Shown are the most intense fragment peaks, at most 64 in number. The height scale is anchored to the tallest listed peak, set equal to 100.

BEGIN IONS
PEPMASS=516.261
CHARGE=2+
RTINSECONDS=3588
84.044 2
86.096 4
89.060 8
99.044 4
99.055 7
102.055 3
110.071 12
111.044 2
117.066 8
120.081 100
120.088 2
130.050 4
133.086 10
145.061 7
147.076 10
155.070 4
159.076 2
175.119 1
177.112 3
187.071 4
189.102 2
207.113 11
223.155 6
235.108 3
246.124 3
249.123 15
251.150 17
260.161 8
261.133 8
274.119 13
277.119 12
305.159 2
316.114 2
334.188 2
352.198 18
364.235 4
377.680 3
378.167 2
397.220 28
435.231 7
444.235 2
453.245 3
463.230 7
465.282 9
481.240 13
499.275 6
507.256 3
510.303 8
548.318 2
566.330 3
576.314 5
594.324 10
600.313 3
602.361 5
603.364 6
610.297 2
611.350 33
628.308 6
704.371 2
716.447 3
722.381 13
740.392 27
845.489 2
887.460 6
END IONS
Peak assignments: 147.076: y1; 260.161: y2; 397.220: y3; 510.303: y4; 611.350: y5; 740.392: y6; 887.460: y7; 444.235: y7(2+); 145.061: b2; 130.050: y1-NH3; 594.324: y5-NH3; 722.381: y6-H2O; 435.231: y7-H2O(2+); 274.119: b3-H2O; 377.680: b7-H2O(2+); 117.066: a2; 507.256: parent-H2O(2+); 207.113: internal-SF-CO; 223.155: internal-IH-CO; 235.108: internal-SF; 249.123: internal-FE-CO; 251.150: internal-IH; 277.119: internal-FE; 334.188: internal-TIH-H2O; 352.198: internal-TIH; 364.235: internal-IHI; 378.167: internal-FET; 465.282: internal-TIHI; 481.240: internal-ETIH; 84.044: Imm-E-H2O; 86.096: Imm-L/I; 102.055: Imm-E; 110.071: Imm-H; 120.081: Imm-F
First choice: GSFETIHIQ 0.99
Modifications: none
Chemical formula: C46H70N12O15
Bond coverage: 7 of 8
Neutral mass: 1030.507 Da
Peptide ends: one end was not made by the enzyme
Residues whose order the peaks leave open: G1-S2

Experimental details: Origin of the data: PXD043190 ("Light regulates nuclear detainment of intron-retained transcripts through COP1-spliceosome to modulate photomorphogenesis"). The biological material was derived from Arabidopsis thaliana. The digestion used trypsin. Instrument = Orbitrap Fusion; fragmentation = HCD.